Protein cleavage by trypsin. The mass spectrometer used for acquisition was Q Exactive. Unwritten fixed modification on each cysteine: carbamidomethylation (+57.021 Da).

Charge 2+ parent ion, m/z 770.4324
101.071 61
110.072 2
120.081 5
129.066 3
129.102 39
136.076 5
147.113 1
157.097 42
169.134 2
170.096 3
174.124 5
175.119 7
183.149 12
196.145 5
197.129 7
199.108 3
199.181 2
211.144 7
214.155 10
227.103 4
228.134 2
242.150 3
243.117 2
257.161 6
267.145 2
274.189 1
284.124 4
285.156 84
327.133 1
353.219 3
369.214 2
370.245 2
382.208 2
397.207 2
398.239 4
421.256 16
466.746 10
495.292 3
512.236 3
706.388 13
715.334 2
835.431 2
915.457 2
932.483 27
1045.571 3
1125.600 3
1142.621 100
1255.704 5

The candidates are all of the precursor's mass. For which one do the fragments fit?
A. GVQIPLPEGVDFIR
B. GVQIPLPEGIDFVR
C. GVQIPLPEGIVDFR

B.

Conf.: 0.99
Assignments: 1142.62 y_10; 285.16 b_3; 101.07 imm Q; 157.10 b_2; 129.10 a_2; 932.48 y_8; 421.26 y_3; 706.39 y_6; 183.15 IP-CO internal; 214.16 QI-CO internal; 466.75 y_8^2; 175.12 y_1; 211.14 IP internal; 257.16 a_3; 120.08 imm F; 1255.70 y_11; 227.10 PE internal; 284.12 PEG internal; 398.24 b_4; 1045.57 y_9; 199.11 PE-CO internal; 242.15 QI internal; 512.24 PEGID internal; 495.29 b_5; 1125.60 y_10-NH3; 835.43 y_7; 370.25 a_4; 397.21 LPEG internal; 228.13 VQ internal; 915.46 y_8-NH3; 267.15 b_3-H2O; 274.19 y_2